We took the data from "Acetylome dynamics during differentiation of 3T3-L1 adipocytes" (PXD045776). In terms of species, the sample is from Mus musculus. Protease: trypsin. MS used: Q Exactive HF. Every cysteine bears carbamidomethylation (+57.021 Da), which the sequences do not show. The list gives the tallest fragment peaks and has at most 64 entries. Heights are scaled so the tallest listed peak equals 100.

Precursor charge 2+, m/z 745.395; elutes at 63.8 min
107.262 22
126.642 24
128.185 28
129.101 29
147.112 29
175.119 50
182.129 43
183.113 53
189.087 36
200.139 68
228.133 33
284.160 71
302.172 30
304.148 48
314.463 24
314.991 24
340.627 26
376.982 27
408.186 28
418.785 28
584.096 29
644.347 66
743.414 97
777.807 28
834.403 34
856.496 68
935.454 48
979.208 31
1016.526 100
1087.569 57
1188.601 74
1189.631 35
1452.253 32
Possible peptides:
  TSLTACLVNQNLR, very strong, 99%
Elemental formula: C61H108N20O21S
Calculated mass: 1488.7719 Da
Matched intensity: 53%
From protein: Thy-1 membrane glycoprotein (Thy1, P01831)
Taxon: Mus musculus
Observed mass: 1488.775 Da
Specificity: one end was not made by the enzyme
Order taken from the database: T1-S2, N9-L12
Annotation:
y1 175.119
b2 189.087
internal-NL-CO 200.139
internal-NL 228.133
b3-H2O 284.160
b3 302.172
y5 644.347
y6 743.414
y7 856.496
y8 1016.526
y9 1087.569
y10 1188.601